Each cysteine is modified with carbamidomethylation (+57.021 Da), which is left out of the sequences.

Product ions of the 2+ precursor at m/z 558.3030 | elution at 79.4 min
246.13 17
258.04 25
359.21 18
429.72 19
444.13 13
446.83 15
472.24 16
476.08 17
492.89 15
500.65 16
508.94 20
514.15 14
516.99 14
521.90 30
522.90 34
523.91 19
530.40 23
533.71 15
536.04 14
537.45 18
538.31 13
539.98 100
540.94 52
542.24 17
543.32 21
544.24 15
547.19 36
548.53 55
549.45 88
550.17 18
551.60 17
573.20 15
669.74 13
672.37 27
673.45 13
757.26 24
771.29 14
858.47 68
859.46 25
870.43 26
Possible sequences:
1. AWWEALLAR [99%]
Stretches of unproven order: A8-R9
Ion assignments: 549.45 is precursor-H2O++ | 858.47 is y7 | 522.90 is y8++ | 672.37 is y6 | 870.43 is b7 | 859.46 is y7 13C | 258.04 is b2 | 757.26 is b6 | 543.32 is y5 | 429.72 is y7++ | 359.21 is y3 | 246.13 is y2 | 472.24 is y4 | 573.20 is b4 | 444.13 is b3 | 673.45 is y6 13C

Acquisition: Enzymatic digestion was performed using trypsin. These are CID spectra. Expect fragment mass errors of up to 0.5 m/z.